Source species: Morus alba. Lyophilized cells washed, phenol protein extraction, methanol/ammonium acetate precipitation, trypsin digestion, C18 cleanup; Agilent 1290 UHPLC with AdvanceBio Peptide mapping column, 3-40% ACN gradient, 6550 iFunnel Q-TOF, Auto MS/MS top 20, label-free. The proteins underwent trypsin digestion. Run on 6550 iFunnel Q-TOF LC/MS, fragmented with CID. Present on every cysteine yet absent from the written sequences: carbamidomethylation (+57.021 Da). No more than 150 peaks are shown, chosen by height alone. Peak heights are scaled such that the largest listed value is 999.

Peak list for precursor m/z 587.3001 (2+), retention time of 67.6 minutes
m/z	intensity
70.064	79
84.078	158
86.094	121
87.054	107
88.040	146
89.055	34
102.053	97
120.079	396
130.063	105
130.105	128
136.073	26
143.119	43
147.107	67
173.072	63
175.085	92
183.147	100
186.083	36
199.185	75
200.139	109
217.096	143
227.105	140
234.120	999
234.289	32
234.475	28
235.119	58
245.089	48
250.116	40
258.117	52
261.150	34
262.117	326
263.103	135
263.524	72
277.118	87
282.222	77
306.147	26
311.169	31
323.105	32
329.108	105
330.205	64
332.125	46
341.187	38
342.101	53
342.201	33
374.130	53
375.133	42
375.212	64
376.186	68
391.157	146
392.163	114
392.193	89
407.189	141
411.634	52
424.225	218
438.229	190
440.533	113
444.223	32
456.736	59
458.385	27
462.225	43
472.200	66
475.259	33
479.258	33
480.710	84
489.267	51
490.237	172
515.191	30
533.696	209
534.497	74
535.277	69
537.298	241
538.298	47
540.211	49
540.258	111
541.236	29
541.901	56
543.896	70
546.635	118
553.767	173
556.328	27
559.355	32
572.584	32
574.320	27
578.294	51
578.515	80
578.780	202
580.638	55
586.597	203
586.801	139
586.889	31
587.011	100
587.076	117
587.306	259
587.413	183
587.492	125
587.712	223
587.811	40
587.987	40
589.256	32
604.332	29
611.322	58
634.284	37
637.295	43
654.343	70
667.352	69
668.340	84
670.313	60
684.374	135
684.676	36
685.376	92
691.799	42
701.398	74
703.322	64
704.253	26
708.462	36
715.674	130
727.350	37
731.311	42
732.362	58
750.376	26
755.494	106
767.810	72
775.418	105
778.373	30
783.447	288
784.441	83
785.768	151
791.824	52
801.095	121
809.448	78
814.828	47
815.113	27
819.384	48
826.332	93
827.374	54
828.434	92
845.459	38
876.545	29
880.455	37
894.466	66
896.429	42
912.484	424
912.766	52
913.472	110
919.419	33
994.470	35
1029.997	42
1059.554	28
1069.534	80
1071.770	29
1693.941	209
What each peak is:
424.23: y3 +NYK
537.30: y4 +L
684.37: y5 +F
783.45: y6 +V
912.48: y7 +E
456.74: y7^2
1059.55: y8 +F
262.12: b2 +NF
391.16: b3 +E
490.24: b4 +V
637.30: b5 +F
750.38: b6 +L
407.19: y3-17
667.35: y5-17
894.47: y7-18
245.09: b2-17
374.13: b3-17
732.36: b6-18
87.05: a1
234.12: a2
578.29: parent-18^2
578.78: parent-17^2
277.12: int. FE
376.19: int. FEV
489.27: int. EVFL
86.09: imm(L/I)
120.08: imm(F)
136.07: imm(Y)
538.30: y4 M+1
685.38: y5 M+1
Top hit: NFEVFLNYK [almost certain, 99%]
Modifications: none | Chemical formula: C57H80N12O15 | Calculated monoisotopic mass: 1172.5866 Da | Precursor error: -0.8 ppm | Share of listed intensity explained: 35% | Cleavages seen: 6 of 8 | Protein match: phosphoenolpyruvate carboxykinase (ATP) (L484_025529, W9RZL3) | Measured neutral mass: 1172.586 Da